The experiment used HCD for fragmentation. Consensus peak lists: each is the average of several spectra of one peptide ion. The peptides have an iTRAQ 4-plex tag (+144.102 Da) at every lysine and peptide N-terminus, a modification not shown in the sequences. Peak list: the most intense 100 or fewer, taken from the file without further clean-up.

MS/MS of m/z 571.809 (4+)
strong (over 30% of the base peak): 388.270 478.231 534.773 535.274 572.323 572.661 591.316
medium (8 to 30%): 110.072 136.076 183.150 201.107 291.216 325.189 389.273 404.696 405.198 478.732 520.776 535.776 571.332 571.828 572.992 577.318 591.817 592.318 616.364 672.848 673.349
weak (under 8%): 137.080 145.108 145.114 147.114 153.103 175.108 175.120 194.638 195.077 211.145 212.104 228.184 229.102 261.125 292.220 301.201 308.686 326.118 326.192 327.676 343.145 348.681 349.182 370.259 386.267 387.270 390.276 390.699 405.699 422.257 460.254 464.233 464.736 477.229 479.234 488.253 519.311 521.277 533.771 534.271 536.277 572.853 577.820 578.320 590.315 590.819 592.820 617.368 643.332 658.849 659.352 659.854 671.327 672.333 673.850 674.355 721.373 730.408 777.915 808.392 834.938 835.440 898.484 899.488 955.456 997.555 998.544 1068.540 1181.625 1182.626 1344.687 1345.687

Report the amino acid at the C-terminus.
It is lysine (K).

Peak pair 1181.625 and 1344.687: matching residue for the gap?
The gap amounts to 163.062; the matching residue is tyrosine (Y) at residue mass 163.063.

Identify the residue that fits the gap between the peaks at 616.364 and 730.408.
The spacing of 114.044 matches asparagine (N), whose residue mass is 114.043.

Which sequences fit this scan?
* SSNTHHFLIYPINPMPK	99%

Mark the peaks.
110.072 imm(H) | 136.076 imm(Y) | 137.080 imm(Y)+i | 145.108 tag ion | 183.150 int(PI-CO) | 194.638 y2²⁺ | 201.107 int(PM-CO) | 211.145 int(PI) | 212.104 int(NP) | 229.102 int(PM) | 261.125 int(YP) | 291.216 y1 | 292.220 y1+i | 308.686 y4²⁺ | 325.189 int(PIN) | 326.192 int(PIN)+i | 343.145 int(NPM) | 370.259 y2-H2O | 388.270 y2 | 389.273 y2+i | 390.276 y2+2i | 404.696 b6²⁺ | 405.198 b6²⁺+i | 405.699 b6²⁺+2i | 478.231 b7²⁺ | 478.732 b7²⁺+i | 479.234 b7²⁺+2i | 488.253 int(YPIN) | 519.311 y3 | 534.271 b4 | 534.773 b8²⁺ | 535.274 int(HHFL) | 536.277 int(HHFL)+i | 591.316 b9²⁺ | 591.817 b9²⁺+i | 592.318 b9²⁺+2i | 592.820 b9²⁺+3i | 616.364 y4 | 617.368 y4+i | 643.332 a5 | 671.327 b5 | 672.333 b5+i | 672.848 b10²⁺ | 673.349 b10²⁺+i | 673.850 b10²⁺+2i | 674.355 b10²⁺+3i | 721.373 b11²⁺ | 730.408 y5 | 777.915 b12²⁺ | 808.392 b6 | 834.938 b13²⁺ | 835.440 b13²⁺+i | 955.456 b7 | 1068.540 b8 | 1181.625 b9 | 1182.626 b9+i | 1344.687 b10 | 1345.687 b10+i

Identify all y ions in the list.
y1, y2, y3, y4 and y5.

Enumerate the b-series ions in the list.
b4, b5, b6, b7, b8, b9, b10, b11, b12 and b13.

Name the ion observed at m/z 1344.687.
m/z 1344.687 = b10; the first 10 residues (SSNTHHFLIY), charge 1+.